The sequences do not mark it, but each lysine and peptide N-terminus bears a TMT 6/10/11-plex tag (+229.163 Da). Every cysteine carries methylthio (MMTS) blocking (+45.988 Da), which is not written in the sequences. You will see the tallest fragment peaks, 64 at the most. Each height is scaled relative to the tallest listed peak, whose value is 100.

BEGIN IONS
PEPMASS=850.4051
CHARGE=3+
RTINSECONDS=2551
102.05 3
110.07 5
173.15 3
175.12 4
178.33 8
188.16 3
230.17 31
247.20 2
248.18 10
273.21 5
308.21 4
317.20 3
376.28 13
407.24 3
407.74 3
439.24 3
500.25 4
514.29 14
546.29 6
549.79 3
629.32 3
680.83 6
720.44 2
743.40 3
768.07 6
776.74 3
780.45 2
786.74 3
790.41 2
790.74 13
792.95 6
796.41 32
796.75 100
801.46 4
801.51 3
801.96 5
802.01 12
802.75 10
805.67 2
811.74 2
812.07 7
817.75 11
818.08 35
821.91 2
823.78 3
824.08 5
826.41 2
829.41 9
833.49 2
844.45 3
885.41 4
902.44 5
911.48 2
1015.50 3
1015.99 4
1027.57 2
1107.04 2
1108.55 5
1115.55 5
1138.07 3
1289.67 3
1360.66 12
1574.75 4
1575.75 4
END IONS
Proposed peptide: EREEEPVFDVDS[Phospho]EM[Oxidation]RK (90%)
Modifications: phosphorylation on S12 and oxidation on M14
Chemical formula: C99[13C]8H172N25[15N]2O40PS
Mass error: +0.5 ppm
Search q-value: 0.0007
Protein match: Titin (Ttn, A2ASS6)
Position in protein: 27968-27983
Measured neutral mass: 2548.193 Da
Order not shown by the fragments: E1-E5, F8-D9, V10-D11, S12-R15
Peak annotations: 230.17 -> whole tag | 376.28 -> y1 | 1360.66 -> b9 | 817.75 -> precursor-H3PO4+++ | 546.29 -> y7-H3PO4++ | 680.83 -> b9++ | 902.44 -> b5 | 885.41 -> b5-NH3 | 1575.75 -> b11 isotope | 500.25 -> b6++ | 1574.75 -> b11 | 549.79 -> b7++ | 439.24 -> y5-H3PO4++ | 102.05 -> E immonium

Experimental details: Sample organism: Mus musculus. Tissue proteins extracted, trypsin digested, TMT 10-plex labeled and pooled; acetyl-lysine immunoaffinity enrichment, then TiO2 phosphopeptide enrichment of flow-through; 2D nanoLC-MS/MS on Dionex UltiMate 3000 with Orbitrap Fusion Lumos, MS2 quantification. The sample: strain: C57BL/6J; material: quadriceps muscle; extract: TiO2 phosphopeptide enrichment (acetyl-lysine flow-through); sex: female; mixed groups: young, aged, aged + Corylin, pooled reference. For digestion, trypsin was used. Spectra were acquired on Orbitrap Fusion Lumos.